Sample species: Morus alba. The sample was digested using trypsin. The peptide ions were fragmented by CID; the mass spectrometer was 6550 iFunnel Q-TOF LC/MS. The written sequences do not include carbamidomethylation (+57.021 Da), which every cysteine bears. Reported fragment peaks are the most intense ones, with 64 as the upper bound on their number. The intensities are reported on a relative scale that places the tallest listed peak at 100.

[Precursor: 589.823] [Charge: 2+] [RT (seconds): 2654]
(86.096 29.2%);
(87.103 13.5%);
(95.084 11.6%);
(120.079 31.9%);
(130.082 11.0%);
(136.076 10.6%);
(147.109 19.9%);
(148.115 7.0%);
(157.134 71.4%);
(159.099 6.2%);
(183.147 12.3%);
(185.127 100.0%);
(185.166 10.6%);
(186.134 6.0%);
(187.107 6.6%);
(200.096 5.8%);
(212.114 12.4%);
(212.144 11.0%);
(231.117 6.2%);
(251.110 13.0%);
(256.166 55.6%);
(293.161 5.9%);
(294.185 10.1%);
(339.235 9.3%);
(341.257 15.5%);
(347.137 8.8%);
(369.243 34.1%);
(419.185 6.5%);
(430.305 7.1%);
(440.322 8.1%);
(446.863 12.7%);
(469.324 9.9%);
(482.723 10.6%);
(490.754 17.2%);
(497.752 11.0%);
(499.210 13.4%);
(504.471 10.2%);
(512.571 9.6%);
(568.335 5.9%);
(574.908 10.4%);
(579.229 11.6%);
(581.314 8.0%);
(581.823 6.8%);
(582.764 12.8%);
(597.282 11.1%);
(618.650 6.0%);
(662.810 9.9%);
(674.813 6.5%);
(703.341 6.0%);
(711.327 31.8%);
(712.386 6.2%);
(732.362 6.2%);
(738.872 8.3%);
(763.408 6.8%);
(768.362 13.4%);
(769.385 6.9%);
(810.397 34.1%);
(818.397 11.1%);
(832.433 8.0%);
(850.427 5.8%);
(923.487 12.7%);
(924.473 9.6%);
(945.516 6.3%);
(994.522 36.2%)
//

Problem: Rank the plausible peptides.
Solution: {"ALALVNSYAEK": "very strong"}

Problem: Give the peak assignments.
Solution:
mz,ion
86.10,Imm-L/I
136.08,Imm-Y
157.13,a(2)
185.13,b(2)
256.17,b(3)
369.24,b(4)
581.31,p-NH3 2+
597.28,y(5)
711.33,y(6)
810.40,y(7)
923.49,y(8)
994.52,y(9)

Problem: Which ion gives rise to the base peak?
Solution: The m/z 185.127 peak is b(2), meaning the first 2 residues (AL), charge 1+.

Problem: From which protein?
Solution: 21 kDa protein (L484_011998, W9RGV6, Morus notabilis), residues 203 to 213.

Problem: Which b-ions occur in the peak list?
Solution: b2, b3 and b4.

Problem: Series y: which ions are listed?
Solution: y5, y6, y7, y8 and y9.